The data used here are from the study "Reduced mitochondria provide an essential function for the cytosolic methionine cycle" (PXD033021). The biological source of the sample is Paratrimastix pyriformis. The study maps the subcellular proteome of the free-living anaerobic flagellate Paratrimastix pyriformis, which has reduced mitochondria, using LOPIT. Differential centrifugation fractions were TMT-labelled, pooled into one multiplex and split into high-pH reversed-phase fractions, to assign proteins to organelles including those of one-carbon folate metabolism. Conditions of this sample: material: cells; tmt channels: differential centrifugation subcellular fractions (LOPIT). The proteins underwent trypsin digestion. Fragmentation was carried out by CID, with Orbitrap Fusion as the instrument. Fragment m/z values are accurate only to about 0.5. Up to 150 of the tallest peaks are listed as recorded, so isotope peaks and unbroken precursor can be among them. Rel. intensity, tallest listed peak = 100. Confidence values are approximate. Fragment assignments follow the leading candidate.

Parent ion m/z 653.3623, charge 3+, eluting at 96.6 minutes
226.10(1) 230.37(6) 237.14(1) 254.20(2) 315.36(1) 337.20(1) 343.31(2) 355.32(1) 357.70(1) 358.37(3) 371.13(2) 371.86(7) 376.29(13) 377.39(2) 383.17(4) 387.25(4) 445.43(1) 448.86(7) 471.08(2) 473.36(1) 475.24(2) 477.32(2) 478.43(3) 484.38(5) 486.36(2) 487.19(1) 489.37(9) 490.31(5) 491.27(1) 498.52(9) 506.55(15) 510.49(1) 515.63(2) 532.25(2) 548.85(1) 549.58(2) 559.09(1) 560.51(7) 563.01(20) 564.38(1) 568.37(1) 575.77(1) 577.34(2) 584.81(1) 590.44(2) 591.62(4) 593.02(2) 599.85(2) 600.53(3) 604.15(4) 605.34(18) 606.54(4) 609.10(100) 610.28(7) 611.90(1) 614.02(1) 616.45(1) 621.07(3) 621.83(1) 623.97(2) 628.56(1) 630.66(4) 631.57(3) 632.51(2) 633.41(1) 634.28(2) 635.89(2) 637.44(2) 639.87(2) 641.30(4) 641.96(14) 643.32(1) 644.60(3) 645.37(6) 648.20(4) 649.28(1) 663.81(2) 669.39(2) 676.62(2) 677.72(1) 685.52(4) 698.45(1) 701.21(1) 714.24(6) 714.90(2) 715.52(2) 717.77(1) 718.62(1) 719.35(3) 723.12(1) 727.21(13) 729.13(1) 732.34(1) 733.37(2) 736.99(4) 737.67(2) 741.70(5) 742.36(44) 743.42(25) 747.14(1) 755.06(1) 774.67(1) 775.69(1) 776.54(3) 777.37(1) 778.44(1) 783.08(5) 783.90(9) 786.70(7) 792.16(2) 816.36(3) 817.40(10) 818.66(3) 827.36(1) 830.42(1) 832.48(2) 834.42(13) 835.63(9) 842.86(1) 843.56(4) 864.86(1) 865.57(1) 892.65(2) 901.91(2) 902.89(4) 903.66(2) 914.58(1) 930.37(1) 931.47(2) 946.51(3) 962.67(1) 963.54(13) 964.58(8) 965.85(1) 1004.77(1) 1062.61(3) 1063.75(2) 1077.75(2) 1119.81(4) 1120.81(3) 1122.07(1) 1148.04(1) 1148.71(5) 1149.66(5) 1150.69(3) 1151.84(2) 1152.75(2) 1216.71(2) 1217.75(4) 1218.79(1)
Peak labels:
- 387.25: y3+ +IVR
- 963.54: y8+
- 1062.61: y9+ +V
- 1216.71: y11+ +PG
- 609.10: y11++
- 727.21: y13++ +VH
- 605.34: b3+ +[TMT6plex]-FEV
- 742.36: b4+ +H
- 498.52: b7++ +PGV
- 563.01: b8++ +E
- 736.99: b11++ +GQY
- 892.65: b14++ +VIV
- 817.40: y7-NH3+
- 946.51: y8-NH3+
- 489.37: b7-H2O++
- 606.54: b3+ iso1
- 743.42: b4+ iso1
- 964.58: y8+ iso1
- 1063.75: y9+ iso1
Plausible peptides:
1) [TMT6plex]-FEVHPGVEGQYVIVR 99%
PTMs: a TMT 6/10/11-plex tag on the N-terminus
Monoisotopic mass: 1957.0624 Da
Precursor mass error: +1.3 ppm
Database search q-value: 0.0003
Protein's organism: Paratrimastix pyriformis
Observed mass: 1957.065 Da
Order not fixed by the main ion series: F1-E2, P5-G6, G9-Y11, I13-V14